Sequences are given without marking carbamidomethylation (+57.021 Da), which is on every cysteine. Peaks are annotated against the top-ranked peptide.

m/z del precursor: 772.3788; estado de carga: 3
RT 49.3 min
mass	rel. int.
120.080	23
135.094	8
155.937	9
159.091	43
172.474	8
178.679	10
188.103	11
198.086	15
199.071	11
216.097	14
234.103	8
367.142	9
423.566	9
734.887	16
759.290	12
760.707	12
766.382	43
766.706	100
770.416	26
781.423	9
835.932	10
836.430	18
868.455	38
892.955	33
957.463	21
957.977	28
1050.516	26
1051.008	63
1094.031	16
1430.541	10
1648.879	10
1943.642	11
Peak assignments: 120.080 is immonium F; 159.091 is immonium W; 188.103 is a2; 198.086 is b2-H2O; 199.071 is b2-NH3; 216.097 is b2; 734.887 is y13++; 766.382 is precursor-H2O+++; 766.706 is precursor-NH3+++; 770.416 is y14++; 781.423 is y7; 835.932 is y15++; 836.430 is y15++ 13C; 868.455 is y8; 892.955 is y16++; 957.463 is y17++; 1050.516 is y18++; 1094.031 is y19++
Peptide: QSWENMARPTFVSGSFITTR
Match confidence: probable
Lower-ranked matches: none
Calculated mass: 2314.1165 Da; Mass error: -0.8 ppm; Matched intensity: 70%; Cleavages seen: 9 of 19; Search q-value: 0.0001; Species: Caenorhabditis elegans; Neutral mass: 2314.115 Da

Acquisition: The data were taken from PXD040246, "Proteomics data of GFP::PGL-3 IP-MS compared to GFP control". Organism of origin: Caenorhabditis elegans. Sample details: material: embryos; treatment: heat stress (26 °C); extract: GFP-Trap immunoprecipitation. Peptides were generated by digestion with trypsin. Fragmentation by HCD; spectra measured on Orbitrap Exploris 480.